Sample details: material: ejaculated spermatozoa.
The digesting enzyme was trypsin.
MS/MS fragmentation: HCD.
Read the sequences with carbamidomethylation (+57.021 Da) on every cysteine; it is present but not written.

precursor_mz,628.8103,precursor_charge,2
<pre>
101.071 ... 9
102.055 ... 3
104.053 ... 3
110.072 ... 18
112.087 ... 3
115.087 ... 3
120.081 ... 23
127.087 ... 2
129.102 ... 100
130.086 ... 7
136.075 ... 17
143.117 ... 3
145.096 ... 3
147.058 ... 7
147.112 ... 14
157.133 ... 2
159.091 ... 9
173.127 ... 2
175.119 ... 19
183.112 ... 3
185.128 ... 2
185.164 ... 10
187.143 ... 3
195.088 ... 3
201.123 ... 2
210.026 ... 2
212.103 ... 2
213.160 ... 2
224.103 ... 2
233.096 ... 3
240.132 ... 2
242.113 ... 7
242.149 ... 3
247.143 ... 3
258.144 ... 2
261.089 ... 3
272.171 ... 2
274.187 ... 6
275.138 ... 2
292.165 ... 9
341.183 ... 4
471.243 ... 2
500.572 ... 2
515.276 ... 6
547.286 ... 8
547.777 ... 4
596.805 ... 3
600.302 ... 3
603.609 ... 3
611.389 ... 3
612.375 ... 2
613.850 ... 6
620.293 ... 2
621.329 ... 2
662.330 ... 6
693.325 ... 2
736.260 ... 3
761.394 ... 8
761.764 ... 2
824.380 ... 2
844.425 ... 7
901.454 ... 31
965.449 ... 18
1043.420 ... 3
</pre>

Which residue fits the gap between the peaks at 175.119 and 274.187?
A gap of 99.068 fits valine (V), residue mass 99.068.

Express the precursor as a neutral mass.
In daltons, 1255.606, from (m/z − 1.00728) × 2.

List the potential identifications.
#1 YKGM(ox)VDCLVR [secure]

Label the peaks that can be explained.
104.053 (immonium M), 112.087 (immonium R-NH3), 136.075 (immonium Y), 175.119 (y1), 274.187 (y2), 275.138 (b2-NH3), 292.165 (b2), 515.276 (y9-CH4SO^2+), 547.286 (y9^2+), 620.293 (parent-NH3^2+), 662.330 (y5), 761.394 (y6), 901.454 (y8-CH4SO), 965.449 (y8)

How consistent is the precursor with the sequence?
The calculated value is m/z 628.8099, and the resulting error is +0.6 ppm.